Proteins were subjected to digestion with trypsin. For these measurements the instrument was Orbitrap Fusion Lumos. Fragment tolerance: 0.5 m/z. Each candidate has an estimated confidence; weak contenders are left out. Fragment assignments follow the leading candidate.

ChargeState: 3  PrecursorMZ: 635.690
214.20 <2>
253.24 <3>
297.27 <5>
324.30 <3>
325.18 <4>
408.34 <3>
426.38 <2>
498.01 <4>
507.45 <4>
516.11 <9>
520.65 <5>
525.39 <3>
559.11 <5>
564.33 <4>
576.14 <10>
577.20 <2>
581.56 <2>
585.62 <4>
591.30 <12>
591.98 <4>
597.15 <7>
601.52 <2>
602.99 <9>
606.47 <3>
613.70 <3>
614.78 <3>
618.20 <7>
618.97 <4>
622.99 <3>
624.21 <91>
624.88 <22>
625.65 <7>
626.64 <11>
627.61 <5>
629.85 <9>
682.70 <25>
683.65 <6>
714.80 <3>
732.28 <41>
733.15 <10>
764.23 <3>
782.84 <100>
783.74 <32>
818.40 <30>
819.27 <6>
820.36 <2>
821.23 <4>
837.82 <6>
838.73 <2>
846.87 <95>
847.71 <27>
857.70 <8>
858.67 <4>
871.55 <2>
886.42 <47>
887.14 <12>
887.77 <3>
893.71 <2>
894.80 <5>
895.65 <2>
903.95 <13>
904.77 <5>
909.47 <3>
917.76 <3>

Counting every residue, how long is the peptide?
19 residues in total.

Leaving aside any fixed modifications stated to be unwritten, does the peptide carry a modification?
Negative.

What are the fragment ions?
214.20 is b2 | 325.18 is b4-NH3 | 498.01 is y9++ | 576.14 is y11++ | 602.99 is y18+++ | 629.85 is p-H2O+++ | 682.70 is y13++ | 732.28 is y14++ | 782.84 is y15++ | 818.40 is y16++ | 846.87 is y17++ | 857.70 is y8 | 858.67 is y8 iso1 | 903.95 is y18++

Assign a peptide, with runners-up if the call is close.
VNGATVNVGVHPSNVVITK
Conf.: 99%